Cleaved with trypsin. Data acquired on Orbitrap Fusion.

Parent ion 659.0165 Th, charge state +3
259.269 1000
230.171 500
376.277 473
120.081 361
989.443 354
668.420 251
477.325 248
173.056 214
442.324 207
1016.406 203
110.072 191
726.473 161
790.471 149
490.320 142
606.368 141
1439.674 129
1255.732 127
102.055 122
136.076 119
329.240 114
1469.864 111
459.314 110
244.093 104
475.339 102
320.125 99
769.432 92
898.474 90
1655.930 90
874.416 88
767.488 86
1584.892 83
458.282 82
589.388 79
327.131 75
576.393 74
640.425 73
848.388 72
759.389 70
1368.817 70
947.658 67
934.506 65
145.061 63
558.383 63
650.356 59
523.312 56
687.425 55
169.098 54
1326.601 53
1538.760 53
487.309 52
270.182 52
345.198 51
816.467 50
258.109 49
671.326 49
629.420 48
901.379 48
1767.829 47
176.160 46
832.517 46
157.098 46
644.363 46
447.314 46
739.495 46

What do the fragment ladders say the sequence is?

From precursor m/z 659.0165 and charge 3+, the neutral mass comes to 1974.028 Da.

From a start of water plus a proton (19.018), the y ions read from the C-terminal end:
y1 376.277: +357.259 = K(+229.16)
y2 523.312: +147.035 = M(+15.99)
y ion 790.471: +267.159 = an unassigned stretch
Last y -> MH+ (whole peptide): 1184.56 = an unassigned stretch

Take a proton (1.007) as the start and read the b series from the N-terminus:
b1 345.198: +344.191 = D with the terminal +229.16
b2 458.282: +113.084 = L/I
b3 644.363: +186.081 = W
b4 759.389: +115.026 = D
b5 874.416: +115.027 = D
b6 989.443: +115.027 = D

From b 989.443, y 790.471 and the neutral mass: 196.13 = a gap that may be P + V (this step gives no order)

Putting the steps together: [+229.1629]-DLWDDD{196.13}{267.159}M[+15.9949]K[+229.1629]. This is not a full sequence. L is written for L/I.

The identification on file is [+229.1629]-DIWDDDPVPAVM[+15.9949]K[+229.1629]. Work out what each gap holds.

The gap of 196.13 is PV, calculated 196.121.
The gap of 267.159 is PAV, calculated 267.158.
Whole peptide: calculated 1974.017 Da, measured 1974.028.

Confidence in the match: confident
Explained peaks: 230.171 intact tag | 376.277 y1 | 989.443 b6 | 726.473 y5-CH4SO | 790.471 y5 | 459.314 y2-CH4SO | 874.416 b5 | 458.282 b2 | 759.389 b4 | 558.383 y3-CH4SO | 523.312 y2 | 345.198 b1 | 629.420 y4-CH4SO | 644.363 b3